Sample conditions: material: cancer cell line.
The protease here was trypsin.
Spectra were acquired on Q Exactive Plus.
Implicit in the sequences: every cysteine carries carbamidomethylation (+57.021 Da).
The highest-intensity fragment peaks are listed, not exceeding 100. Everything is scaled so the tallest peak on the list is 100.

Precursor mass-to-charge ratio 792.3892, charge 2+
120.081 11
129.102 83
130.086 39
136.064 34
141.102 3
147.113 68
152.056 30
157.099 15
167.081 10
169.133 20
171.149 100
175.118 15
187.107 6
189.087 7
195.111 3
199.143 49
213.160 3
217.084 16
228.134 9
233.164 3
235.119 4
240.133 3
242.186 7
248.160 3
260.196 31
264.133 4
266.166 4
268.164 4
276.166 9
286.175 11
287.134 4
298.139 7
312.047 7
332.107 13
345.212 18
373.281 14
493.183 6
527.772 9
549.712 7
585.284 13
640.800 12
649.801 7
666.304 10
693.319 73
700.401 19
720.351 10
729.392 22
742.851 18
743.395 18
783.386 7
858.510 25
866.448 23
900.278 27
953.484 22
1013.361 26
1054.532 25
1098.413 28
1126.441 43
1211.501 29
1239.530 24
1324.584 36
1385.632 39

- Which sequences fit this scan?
  VVSEDTSHY[Phospho]ILIK
Est. probability: 99%

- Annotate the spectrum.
  y1-H2O = 129.102 | y1-NH3 = 130.086 | y1 = 147.113 | a2 = 171.149 | internal VS = 187.107 | internal TS = 189.087 | b2 = 199.143 | internal SE = 217.084 | y2-H2O = 242.186 | y2 = 260.196 | b3-H2O = 268.164 | b3 = 286.175 | internal SED = 332.107 | y3 = 373.281 | y8++ = 527.772 | b9++ = 549.712 | y9++ = 585.284 | y10-H2O++ = 640.800 | y10++ = 649.801 | y11++ = 693.319 | y5 = 729.392 | y12++ = 742.851 | precursor-H3PO4++ = 743.395 | precursor-H2O++ = 783.386 | y6 = 866.448 | y7 = 953.484 | y8 = 1054.532 | b9 = 1098.413 | b10 = 1211.501 | b11 = 1324.584 | y11 = 1385.632